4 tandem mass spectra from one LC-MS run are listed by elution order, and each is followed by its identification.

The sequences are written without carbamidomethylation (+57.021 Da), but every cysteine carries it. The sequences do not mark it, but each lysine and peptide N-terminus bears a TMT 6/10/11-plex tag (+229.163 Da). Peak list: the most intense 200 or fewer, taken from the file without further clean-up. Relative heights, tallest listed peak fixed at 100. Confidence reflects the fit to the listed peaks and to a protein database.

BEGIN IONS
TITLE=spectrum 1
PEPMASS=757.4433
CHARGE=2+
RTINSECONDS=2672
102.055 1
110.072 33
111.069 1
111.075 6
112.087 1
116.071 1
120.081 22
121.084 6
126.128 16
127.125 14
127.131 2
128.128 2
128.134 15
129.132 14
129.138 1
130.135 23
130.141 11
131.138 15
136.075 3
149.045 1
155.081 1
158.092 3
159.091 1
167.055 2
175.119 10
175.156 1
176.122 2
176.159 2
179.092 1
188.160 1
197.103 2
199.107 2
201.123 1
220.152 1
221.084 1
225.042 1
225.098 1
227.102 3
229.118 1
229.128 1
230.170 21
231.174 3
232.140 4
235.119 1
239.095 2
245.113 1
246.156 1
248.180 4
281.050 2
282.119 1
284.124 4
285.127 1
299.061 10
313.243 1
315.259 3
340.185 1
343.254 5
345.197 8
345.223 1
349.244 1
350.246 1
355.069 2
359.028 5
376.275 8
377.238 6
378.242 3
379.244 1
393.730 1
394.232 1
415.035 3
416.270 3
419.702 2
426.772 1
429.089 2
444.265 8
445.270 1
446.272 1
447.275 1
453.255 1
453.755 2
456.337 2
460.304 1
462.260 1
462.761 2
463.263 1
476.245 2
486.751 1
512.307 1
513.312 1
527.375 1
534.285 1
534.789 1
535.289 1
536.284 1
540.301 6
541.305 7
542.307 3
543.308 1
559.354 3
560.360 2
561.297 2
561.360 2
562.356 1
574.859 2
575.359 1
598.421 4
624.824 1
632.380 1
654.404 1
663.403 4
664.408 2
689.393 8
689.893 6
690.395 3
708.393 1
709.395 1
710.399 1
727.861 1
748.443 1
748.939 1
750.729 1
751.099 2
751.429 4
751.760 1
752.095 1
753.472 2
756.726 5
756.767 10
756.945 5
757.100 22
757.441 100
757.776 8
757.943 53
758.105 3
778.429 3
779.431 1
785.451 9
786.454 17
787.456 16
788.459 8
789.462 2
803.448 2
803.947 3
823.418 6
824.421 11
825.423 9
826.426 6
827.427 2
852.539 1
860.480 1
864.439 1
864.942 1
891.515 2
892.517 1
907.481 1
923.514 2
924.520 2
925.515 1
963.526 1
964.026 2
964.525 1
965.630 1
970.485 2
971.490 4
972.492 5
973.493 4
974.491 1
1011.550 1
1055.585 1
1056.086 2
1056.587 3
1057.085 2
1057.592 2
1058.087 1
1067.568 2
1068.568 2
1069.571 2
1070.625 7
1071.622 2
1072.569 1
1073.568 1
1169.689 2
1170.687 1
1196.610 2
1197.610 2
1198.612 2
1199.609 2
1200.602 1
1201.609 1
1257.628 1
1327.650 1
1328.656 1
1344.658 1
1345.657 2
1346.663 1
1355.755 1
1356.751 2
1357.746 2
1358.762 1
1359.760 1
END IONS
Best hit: DVPIVVLSTEGR
Match confidence: strong, 90%
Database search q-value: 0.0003
Interpreted peaks: 175.12 y1; 232.14 y2; 860.48 y8; 1070.63 y10; 1169.69 y11; 345.20 b1; 444.27 b2; 654.40 b4; 753.47 b5; 852.54 b6; 965.63 b7; 158.09 y1-NH3; 416.27 a2; 748.44 precursor-H2O^2; 757.44 precursor^2; 102.06 imm(E); 112.09 imm(R-NH3); 230.17 tag ion; 126.13 tag reporter; 127.13 tag reporter; 127.13 tag reporter; 128.13 tag reporter; 128.13 tag reporter; 129.13 tag reporter; 129.14 tag reporter; 130.14 tag reporter; 130.14 tag reporter; 131.14 tag reporter; 176.12 y1 iso1; 231.17 tag ion iso1; 445.27 b2 iso1; 748.94 precursor-H2O^2 iso1; 757.94 precursor^2 iso1; 1071.62 y10 iso1; 1170.69 y11 iso1

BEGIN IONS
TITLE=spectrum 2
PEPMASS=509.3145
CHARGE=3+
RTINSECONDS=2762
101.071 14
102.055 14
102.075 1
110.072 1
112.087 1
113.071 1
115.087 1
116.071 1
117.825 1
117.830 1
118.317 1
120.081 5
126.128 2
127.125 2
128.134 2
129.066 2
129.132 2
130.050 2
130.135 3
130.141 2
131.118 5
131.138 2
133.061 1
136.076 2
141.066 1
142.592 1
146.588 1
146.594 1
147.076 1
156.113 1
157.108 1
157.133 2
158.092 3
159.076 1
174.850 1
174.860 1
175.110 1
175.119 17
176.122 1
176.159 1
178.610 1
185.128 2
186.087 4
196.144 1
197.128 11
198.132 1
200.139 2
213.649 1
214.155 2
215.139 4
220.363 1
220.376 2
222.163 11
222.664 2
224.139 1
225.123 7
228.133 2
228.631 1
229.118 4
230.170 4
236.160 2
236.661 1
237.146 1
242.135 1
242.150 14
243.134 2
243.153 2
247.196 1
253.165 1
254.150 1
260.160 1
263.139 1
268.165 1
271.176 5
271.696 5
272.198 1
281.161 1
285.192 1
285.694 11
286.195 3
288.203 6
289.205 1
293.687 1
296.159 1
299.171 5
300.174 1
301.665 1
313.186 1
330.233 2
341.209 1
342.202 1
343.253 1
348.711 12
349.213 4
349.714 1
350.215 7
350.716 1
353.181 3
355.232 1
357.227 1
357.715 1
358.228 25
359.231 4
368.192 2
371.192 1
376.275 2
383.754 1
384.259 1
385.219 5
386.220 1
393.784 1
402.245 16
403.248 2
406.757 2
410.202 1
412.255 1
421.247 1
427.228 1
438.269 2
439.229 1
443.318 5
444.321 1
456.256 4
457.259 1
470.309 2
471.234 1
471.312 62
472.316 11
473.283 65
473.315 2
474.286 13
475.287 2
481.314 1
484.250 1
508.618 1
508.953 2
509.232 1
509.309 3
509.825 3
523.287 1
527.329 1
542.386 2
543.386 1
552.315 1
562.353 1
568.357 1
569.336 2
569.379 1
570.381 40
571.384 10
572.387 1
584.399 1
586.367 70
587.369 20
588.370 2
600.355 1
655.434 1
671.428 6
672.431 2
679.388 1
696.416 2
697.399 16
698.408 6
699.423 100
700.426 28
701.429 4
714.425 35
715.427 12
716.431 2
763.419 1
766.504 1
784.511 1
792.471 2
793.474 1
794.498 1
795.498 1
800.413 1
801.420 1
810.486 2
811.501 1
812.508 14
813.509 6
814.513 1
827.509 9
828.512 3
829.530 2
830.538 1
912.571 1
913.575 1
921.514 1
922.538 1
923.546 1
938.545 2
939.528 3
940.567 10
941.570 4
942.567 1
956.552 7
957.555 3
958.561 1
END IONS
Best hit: QIVELQLANLR
Match confidence: very strong, 99%
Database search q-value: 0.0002
Interpreted peaks: 175.12 y1; 288.20 y2; 402.25 y3; 473.28 y4; 237.15 y4^2; 586.37 y5; 293.69 y5^2; 714.43 y6; 357.72 y6^2; 827.51 y7; 956.55 y8; 358.23 b1; 471.31 b2; 570.38 b3; 699.42 b4; 812.51 b5; 940.57 b6; 157.11 y1-H2O; 158.09 y1-NH3; 271.18 y2-NH3; 385.22 y3-NH3; 456.26 y4-NH3; 228.63 y4-NH3^2; 569.34 y5-NH3; 697.40 y6-NH3; 810.49 y7-NH3; 938.55 y8-H2O; 939.53 y8-NH3; 794.50 b5-H2O; 330.23 a1; 443.32 a2; 542.39 a3; 671.43 a4; 784.51 a5; 912.57 a6; 509.31 precursor^3; 157.13 internal LA-CO; 185.13 internal LA; 186.09 internal AN; 200.14 internal NL-CO; 214.16 internal LQ-CO; 215.14 internal EL-CO; 225.12 internal EL-H2O; 228.13 internal NL; 229.12 internal VE; 242.15 internal LQ; 243.13 internal EL; 299.17 internal LAN; 313.19 internal QLA; 342.20 internal IVE; 353.18 internal ELQ-H2O; 355.23 internal LQL; 371.19 internal ELQ; 412.26 internal LANL; 427.23 internal QLAN; 101.07 imm(Q); 102.06 imm(E); 112.09 imm(R-NH3); 230.17 tag ion; 126.13 tag reporter; 127.13 tag reporter; 128.13 tag reporter; 129.13 tag reporter; 130.14 tag reporter; 130.14 tag reporter; 131.14 tag reporter; 102.08 imm(Q) iso1; 176.12 y1 iso1; 243.15 internal LQ iso1; 289.21 y2 iso1; 300.17 internal LAN iso1; 359.23 b1 iso1; 386.22 y3-NH3 iso1; 403.25 y3 iso1; 444.32 a2 iso1; 457.26 y4-NH3 iso1; 472.32 b2 iso1; 473.32 b2 iso2; 474.29 y4 iso1; 475.29 y4 iso2; 543.39 a3 iso1; 571.38 b3 iso1; 572.39 b3 iso2; 587.37 y5 iso1; 588.37 y5 iso2; 672.43 a4 iso1; 698.41 y6-NH3 iso1; 700.43 b4 iso1; 701.43 b4 iso2; 715.43 y6 iso1; 716.43 y6 iso2; 795.50 b5-H2O iso1; 813.51 b5 iso1; 814.51 b5 iso2; 828.51 y7 iso1; 913.58 a6 iso1; 941.57 b6 iso1; 942.57 b6 iso2; 957.56 y8 iso1; 958.56 y8 iso2

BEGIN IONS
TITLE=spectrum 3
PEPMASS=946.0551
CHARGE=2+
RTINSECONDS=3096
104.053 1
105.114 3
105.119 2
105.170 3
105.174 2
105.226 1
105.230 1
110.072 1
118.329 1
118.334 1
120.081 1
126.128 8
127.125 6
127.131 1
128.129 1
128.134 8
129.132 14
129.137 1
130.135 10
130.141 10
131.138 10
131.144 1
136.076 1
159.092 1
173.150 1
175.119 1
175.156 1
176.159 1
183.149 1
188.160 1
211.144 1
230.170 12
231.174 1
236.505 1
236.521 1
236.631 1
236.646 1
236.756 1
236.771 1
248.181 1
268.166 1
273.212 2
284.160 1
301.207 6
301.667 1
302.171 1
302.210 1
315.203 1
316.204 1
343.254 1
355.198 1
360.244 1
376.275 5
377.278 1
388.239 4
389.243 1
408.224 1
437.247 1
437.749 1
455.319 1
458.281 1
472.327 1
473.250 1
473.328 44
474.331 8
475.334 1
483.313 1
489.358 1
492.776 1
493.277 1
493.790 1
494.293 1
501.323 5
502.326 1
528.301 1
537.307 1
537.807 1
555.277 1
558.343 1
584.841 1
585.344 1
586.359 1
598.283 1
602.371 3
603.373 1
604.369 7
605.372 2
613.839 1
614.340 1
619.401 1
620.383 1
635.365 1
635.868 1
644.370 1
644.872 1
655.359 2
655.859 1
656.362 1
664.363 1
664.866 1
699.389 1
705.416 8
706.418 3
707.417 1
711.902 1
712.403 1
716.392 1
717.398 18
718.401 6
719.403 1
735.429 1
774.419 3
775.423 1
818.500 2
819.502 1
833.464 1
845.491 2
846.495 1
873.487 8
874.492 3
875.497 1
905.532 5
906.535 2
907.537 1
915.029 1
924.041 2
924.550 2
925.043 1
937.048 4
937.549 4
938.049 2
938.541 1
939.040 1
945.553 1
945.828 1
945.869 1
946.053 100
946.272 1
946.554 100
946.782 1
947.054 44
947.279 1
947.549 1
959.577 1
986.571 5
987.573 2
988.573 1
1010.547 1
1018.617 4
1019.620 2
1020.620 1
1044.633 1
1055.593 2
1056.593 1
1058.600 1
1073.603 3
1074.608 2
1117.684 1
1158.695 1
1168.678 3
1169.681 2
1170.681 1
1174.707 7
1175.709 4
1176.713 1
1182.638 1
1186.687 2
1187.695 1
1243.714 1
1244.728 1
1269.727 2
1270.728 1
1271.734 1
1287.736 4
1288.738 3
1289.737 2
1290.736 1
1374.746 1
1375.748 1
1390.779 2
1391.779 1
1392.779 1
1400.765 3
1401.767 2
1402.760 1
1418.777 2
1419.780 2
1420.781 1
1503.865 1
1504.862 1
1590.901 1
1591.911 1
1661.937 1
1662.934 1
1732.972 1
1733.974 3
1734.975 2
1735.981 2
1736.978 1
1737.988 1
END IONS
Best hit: ASLTDGVLSITMPK
Match confidence: very strong, 99%
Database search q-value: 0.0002
Interpreted peaks: 376.28 y1; 473.33 y2; 604.37 y3; 705.42 y4; 818.50 y5; 905.53 y6; 1018.62 y7; 1117.68 y8; 1174.71 y9; 1390.78 y11; 1503.87 y12; 1590.90 y13; 301.21 b1; 388.24 b2; 501.32 b3; 602.37 b4; 717.40 b5; 774.42 b6; 873.49 b7; 986.57 b8; 1073.60 b9; 1186.69 b10; 1287.74 b11; 1418.78 b12; 455.32 y2-H2O; 586.36 y3-H2O; 483.31 b3-H2O; 699.39 b5-H2O; 1055.59 b9-H2O; 1168.68 b10-H2O; 1269.73 b11-H2O; 1400.77 b12-H2O; 273.21 a1; 360.24 a2; 845.49 a7; 1158.70 a10; 937.05 precursor-H2O^2; 946.05 precursor^2; 284.16 internal SLT-H2O; 302.17 internal SLT; 104.05 imm(M); 230.17 tag ion; 126.13 tag reporter; 127.13 tag reporter; 127.13 tag reporter; 128.13 tag reporter; 128.13 tag reporter; 129.13 tag reporter; 129.14 tag reporter; 130.14 tag reporter; 130.14 tag reporter; 131.14 tag reporter; 131.14 tag reporter; 231.17 tag ion iso1; 302.21 b1 iso1; 377.28 y1 iso1; 389.24 b2 iso1; 474.33 y2 iso1; 475.33 y2 iso2; 502.33 b3 iso1; 603.37 b4 iso1; 605.37 y3 iso1; 706.42 y4 iso1; 707.42 y4 iso2; 718.40 b5 iso1; 719.40 b5 iso2; 775.42 b6 iso1; 819.50 y5 iso1; 846.50 a7 iso1; 874.49 b7 iso1; 875.50 b7 iso2; 906.54 y6 iso1; 907.54 y6 iso2; 937.55 precursor-H2O^2 iso1; 938.05 precursor-H2O^2 iso2; 946.55 precursor^2 iso1; 947.05 precursor^2 iso2; 947.55 precursor^2 iso3; 987.57 b8 iso1; 988.57 b8 iso2; 1019.62 y7 iso1; 1020.62 y7 iso2; 1056.59 b9-H2O iso1; 1074.61 b9 iso1; 1169.68 b10-H2O iso1; 1170.68 b10-H2O iso2; 1175.71 y9 iso1; 1176.71 y9 iso2; 1187.70 b10 iso1; 1270.73 b11-H2O iso1; 1271.73 b11-H2O iso2; 1288.74 b11 iso1; 1289.74 b11 iso2; 1290.74 b11 iso3; 1391.78 y11 iso1; 1392.78 y11 iso2; 1401.77 b12-H2O iso1; 1402.76 b12-H2O iso2; 1419.78 b12 iso1; 1420.78 b12 iso2; 1504.86 y12 iso1; 1591.91 y13 iso1

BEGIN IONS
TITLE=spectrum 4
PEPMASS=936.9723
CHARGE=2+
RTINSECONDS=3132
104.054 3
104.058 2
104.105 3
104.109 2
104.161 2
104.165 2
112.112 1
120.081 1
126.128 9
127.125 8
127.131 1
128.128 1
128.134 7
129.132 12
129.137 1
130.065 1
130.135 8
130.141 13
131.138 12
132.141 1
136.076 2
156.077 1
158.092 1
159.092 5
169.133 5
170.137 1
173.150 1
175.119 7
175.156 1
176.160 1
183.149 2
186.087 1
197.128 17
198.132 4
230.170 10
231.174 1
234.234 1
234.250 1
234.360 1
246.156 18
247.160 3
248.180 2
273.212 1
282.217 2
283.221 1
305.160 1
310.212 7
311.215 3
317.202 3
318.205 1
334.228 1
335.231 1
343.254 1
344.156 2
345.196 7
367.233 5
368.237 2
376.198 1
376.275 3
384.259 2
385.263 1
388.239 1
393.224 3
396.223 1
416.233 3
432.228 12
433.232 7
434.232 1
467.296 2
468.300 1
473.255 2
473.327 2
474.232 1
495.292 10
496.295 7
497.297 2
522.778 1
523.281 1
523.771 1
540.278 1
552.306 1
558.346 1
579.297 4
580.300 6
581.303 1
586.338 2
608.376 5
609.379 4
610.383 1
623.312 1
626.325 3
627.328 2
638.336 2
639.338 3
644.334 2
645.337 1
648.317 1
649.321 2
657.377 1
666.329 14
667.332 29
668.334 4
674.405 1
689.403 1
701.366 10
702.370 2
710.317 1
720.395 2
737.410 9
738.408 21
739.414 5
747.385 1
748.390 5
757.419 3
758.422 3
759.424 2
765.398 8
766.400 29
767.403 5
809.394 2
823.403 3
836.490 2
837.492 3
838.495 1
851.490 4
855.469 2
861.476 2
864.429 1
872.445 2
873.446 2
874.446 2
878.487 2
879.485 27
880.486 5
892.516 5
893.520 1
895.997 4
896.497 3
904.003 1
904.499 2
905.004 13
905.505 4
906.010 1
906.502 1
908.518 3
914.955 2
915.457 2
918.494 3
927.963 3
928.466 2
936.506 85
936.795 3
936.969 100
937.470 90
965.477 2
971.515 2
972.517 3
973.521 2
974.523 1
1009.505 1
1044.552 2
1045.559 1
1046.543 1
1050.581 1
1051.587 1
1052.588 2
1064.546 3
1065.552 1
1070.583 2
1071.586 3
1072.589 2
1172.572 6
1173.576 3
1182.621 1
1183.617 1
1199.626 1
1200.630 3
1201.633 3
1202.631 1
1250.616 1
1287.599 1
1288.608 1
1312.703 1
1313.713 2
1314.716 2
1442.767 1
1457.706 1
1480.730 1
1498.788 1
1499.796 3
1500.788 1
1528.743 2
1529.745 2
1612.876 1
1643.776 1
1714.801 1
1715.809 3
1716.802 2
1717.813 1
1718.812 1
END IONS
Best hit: DAGLDYTVWTEAFR
Match confidence: very strong, 99%
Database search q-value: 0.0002
Interpreted peaks: 175.12 y1; 393.22 y3; 623.31 y5; 809.39 y6; 1009.51 y8; 1172.57 y9; 1287.60 y10; 1457.71 y12; 1528.74 y13; 345.20 b1; 416.23 b2; 473.26 b3; 586.34 b4; 701.37 b5; 864.43 b6; 965.48 b7; 1064.55 b8; 1250.62 b9; 158.09 y1-NH3; 305.16 y2-NH3; 376.20 y3-NH3; 1046.54 b8-H2O; 317.20 a1; 388.24 a2; 558.35 a4; 927.96 precursor-H2O^2; 936.97 precursor^2; 120.08 imm(F); 136.08 imm(Y); 159.09 imm(W); 230.17 tag ion; 126.13 tag reporter; 127.13 tag reporter; 127.13 tag reporter; 128.13 tag reporter; 128.13 tag reporter; 129.13 tag reporter; 129.14 tag reporter; 130.14 tag reporter; 130.14 tag reporter; 131.14 tag reporter; 132.14 tag reporter iso1; 231.17 tag ion iso1; 318.21 a1 iso1; 702.37 b5 iso1; 928.47 precursor-H2O^2 iso1; 937.47 precursor^2 iso1; 1065.55 b8 iso1; 1173.58 y9 iso1; 1288.61 y10 iso1; 1529.75 y13 iso1

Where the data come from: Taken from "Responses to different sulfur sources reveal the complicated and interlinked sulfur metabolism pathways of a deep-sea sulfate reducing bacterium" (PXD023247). Source organism: Oceanidesulfovibrio marinus. Sample conditions: run type: fraction series; strain: CS1; material: cells. Digest: trypsin. The measurements used Q Exactive Plus as the mass spectrometer and HCD for fragmentation.